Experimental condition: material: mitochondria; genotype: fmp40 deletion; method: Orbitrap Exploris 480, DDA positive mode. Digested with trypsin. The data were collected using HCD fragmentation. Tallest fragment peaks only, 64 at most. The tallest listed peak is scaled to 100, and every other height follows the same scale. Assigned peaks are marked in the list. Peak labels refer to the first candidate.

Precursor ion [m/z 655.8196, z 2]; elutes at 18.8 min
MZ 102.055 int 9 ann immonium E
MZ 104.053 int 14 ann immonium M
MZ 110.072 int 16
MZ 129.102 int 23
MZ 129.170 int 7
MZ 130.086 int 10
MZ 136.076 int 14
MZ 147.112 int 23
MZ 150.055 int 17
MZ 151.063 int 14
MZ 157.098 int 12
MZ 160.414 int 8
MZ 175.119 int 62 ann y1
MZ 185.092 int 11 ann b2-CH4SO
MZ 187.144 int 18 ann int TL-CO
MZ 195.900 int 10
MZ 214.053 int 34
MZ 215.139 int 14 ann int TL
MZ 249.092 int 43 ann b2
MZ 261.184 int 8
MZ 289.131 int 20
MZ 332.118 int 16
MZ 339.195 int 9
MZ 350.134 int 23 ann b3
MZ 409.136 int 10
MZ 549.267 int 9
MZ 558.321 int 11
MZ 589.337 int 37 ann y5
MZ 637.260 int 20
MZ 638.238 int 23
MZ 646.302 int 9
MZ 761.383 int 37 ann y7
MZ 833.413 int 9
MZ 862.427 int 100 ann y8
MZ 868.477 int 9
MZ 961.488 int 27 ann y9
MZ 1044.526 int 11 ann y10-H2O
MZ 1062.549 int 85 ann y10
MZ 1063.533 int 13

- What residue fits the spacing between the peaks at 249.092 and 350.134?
  Delta = 101.042; match: threonine (T) (residue mass 101.048).

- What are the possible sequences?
  TM(ox)TVTGDTLAER
Posterior probability: 99%
Other contenders: none close

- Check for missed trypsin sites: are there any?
  None present.

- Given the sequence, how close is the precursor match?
  Error in ppm: +4.8 (calculated m/z 655.8165).